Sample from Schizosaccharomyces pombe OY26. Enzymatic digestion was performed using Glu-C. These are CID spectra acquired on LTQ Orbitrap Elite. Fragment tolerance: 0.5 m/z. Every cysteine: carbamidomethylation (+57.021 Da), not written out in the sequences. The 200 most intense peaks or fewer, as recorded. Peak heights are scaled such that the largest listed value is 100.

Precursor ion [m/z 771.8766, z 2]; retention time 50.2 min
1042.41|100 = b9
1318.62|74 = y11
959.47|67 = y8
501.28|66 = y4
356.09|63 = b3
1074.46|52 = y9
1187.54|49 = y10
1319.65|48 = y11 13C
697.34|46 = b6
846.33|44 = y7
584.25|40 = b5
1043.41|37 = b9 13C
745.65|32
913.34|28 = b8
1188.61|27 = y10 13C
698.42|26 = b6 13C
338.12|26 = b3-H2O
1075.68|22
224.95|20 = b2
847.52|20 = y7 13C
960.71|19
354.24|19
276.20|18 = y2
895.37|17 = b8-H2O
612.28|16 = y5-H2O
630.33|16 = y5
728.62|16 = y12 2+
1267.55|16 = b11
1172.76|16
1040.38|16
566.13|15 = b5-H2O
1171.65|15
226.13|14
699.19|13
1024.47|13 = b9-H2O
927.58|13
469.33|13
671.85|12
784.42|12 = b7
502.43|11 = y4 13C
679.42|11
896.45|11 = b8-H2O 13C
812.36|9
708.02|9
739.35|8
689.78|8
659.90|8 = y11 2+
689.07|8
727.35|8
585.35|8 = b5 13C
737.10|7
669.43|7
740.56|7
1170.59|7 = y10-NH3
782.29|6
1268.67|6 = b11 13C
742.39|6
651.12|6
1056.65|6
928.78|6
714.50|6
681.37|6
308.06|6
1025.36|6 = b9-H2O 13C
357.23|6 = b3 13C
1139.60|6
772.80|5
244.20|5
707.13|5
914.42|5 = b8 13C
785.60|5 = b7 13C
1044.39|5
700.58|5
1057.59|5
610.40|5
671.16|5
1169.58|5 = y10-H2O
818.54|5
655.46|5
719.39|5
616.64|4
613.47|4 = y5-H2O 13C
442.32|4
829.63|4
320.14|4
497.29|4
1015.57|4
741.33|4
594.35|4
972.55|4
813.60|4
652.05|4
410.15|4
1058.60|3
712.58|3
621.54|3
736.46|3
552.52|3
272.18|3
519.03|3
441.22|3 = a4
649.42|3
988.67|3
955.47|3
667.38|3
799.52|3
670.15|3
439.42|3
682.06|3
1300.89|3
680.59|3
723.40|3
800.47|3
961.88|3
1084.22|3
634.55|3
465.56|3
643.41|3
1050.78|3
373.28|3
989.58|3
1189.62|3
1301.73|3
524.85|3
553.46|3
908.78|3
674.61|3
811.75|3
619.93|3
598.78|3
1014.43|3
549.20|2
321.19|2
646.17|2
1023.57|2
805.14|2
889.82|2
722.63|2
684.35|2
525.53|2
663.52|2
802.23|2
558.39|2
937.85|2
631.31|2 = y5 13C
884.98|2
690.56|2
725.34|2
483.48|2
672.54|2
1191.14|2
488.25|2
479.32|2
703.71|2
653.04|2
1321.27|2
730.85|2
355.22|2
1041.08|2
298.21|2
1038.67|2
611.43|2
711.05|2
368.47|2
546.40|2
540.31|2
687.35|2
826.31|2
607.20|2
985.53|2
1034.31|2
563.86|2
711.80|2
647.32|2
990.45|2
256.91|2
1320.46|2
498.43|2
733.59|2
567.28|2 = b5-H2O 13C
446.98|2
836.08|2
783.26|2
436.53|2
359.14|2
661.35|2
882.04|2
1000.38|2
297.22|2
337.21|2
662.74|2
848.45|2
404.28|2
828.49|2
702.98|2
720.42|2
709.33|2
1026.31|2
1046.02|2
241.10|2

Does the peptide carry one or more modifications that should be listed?
No, none to report.

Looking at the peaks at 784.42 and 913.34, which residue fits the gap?
The two peaks differ by 128.92; this matches glutamate (E), residue mass 129.04.

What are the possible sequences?
SHMLDLSEEPKKE
Posterior probability: 0.99

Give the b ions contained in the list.
b2, b3, b5, b6, b7, b8, b9 and b11.